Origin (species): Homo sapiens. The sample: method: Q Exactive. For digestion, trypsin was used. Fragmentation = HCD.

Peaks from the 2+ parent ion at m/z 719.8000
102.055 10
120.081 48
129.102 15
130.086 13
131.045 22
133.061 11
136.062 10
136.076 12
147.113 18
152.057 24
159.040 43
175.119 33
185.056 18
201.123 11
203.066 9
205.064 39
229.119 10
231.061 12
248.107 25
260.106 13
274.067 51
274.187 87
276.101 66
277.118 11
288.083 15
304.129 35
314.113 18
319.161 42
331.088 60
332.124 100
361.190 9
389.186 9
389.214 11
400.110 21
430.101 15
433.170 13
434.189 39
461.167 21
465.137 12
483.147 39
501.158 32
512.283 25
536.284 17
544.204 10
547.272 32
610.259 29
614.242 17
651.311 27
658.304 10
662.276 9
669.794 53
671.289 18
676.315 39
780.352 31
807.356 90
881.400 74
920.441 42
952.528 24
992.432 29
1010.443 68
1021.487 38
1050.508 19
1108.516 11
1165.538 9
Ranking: {"(carb)-DDGSTLMEIDGDK": "high, 99%"}
Chemical formula: C56H91N15O27S | Bond coverage: 11 of 12 | Protein: Actin-like protein 6A (ACTL6A, O96019) | Protein positions: 48-60 | Protein's organism: Homo sapiens | Residues whose order the peaks leave open: G11-D12
Fragment matches: {"imm. E": 102.06, "y1-18": 129.10, "y1-17": 130.09, "a1": 131.05, "y1": 147.11, "b1": 159.04, "b2": 274.07, "internal DGD": 288.08, "y3": 319.16, "b3": 331.09, "b4-18": 400.11, "y4": 434.19, "b5-18": 501.16, "y5": 547.27, "b6-18": 614.24, "y6-18": 658.30, "y6": 676.32, "y7": 807.36, "y8": 920.44, "y9": 1021.49, "y10": 1108.52, "y11": 1165.54}